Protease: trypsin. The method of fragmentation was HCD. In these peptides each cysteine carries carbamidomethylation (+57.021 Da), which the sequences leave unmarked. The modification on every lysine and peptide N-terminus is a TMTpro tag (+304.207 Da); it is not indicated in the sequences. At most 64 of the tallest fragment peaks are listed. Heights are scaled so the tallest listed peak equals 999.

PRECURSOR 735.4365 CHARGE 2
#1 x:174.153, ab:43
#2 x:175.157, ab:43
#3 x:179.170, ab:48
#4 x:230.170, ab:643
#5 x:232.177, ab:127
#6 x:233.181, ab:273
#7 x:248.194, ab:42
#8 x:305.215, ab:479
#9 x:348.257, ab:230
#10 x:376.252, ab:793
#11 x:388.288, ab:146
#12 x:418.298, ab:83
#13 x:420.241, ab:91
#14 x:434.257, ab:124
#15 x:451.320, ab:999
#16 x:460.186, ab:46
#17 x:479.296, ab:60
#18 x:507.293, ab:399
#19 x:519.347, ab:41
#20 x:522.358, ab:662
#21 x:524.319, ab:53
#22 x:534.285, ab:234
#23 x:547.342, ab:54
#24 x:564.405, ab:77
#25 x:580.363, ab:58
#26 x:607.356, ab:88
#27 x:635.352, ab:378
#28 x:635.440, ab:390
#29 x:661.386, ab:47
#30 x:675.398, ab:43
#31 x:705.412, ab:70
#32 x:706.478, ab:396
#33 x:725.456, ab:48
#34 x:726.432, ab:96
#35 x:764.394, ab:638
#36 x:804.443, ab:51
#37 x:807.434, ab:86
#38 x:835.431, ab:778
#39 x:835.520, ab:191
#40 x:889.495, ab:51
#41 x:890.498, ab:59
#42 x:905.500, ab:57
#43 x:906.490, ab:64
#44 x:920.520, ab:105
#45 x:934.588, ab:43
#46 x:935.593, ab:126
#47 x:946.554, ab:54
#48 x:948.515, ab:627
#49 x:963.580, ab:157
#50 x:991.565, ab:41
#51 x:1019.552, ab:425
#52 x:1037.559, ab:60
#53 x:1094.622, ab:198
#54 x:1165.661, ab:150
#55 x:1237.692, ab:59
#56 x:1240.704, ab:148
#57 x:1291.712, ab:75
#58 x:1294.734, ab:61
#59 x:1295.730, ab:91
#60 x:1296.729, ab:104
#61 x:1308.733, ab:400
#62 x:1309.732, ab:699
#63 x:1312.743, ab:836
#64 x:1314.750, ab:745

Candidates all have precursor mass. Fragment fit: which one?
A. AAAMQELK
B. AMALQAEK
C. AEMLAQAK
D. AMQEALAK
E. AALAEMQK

Answer: D

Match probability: 0.99
Peak annotations: 305.215 is cleaved tag, 348.257 is a1, 376.252 is b1, 451.320 is y1, 460.186 is MQEA internal, 479.296 is a2, 507.293 is b2, 522.358 is y2, 607.356 is a3, 635.352 is b3, 635.440 is y3, 706.478 is y4, 726.432 is precursor-H2O++, 764.394 is b4, 807.434 is a5, 835.431 is b5, 835.520 is y5, 920.520 is a6, 946.554 is y6-NH3, 948.515 is b6, 963.580 is y6, 1019.552 is b7, 1094.622 is y7